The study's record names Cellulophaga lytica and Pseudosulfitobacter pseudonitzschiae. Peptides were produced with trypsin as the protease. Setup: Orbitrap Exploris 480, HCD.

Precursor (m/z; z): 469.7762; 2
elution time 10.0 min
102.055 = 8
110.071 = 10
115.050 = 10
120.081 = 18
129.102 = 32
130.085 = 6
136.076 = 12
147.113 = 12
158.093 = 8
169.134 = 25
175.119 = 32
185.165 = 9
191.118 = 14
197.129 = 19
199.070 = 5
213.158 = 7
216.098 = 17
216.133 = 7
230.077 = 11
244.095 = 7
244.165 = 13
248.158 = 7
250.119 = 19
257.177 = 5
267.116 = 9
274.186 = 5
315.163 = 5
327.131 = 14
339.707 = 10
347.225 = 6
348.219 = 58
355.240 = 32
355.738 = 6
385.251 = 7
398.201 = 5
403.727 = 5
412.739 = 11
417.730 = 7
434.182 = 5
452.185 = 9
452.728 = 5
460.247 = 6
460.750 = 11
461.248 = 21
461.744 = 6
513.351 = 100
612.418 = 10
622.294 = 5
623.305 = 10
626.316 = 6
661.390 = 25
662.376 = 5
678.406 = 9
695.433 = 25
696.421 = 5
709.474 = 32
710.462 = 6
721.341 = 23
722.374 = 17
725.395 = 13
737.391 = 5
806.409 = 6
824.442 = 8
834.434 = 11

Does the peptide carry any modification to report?
The answer is no.

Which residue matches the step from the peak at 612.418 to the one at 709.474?
Measured gap 97.056 versus residue mass 97.053: a match to proline (P).

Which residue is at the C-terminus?
K, that is, lysine.

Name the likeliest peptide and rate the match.
GGDPVPLRK
Confidence in the match: confident, 99%

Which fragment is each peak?
- 513.351: y4
- 129.102: y1-H2O
- 709.474: y6
- 355.240: y6++
- 327.131: b4
- 147.113: y1
- 230.077: b3
- 612.418: y5
- 115.050: b2
- 130.085: y1-NH3
- 257.177: y4++

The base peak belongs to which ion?
The ion y4 gives the peak at m/z 513.351; it corresponds to the last 4 residues (PLRK), charge 1+.

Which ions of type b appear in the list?
b2, b3 and b4.

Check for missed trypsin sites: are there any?
1, C-terminal to R8.

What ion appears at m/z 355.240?
The peak at m/z 355.240 belongs to y6++, i.e. the last 6 residues (PVPLRK), charge 2+.